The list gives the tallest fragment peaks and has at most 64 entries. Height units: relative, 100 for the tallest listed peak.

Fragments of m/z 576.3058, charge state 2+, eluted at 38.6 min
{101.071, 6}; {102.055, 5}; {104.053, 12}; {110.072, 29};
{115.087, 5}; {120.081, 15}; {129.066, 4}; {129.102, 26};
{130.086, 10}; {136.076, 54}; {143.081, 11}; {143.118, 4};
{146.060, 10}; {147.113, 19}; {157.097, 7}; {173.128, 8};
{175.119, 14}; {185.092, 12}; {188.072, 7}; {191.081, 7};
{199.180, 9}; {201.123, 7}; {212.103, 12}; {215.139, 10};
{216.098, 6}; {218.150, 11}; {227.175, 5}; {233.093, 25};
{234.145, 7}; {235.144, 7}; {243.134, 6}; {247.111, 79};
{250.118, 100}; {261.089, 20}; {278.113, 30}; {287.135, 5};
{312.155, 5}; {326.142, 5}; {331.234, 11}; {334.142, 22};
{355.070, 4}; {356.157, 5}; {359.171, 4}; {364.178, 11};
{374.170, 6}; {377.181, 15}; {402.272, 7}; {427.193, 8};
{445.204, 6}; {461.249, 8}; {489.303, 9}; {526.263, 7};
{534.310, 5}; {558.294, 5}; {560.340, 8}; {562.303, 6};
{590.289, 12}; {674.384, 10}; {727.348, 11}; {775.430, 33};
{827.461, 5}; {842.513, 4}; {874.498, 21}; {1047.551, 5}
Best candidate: NYVTNASAIAK 0.99
Elemental formula: C50H82N14O17
Intensity explained: 47%
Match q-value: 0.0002
Measured neutral mass: 1150.597 Da
Residues whose order the peaks leave open: N1-Y2
Peak annotations:
129.102 → y1-H2O
130.086 → y1-NH3
136.076 → immonium Y
147.113 → y1
201.123 → y2-NH3
216.098 → TN internal
218.150 → y2
250.118 → a2
261.089 → b2-NH3
278.113 → b2
287.135 → TNA internal
331.234 → y3
359.171 → b3-H2O
377.181 → b3
402.272 → y4
489.303 → y5
560.340 → y6
674.384 → y7
775.430 → y8
874.498 → y9

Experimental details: Derived from Drosophila melanogaster. Protease: trypsin. The instrument in this experiment was Q Exactive; ions were fragmented by HCD.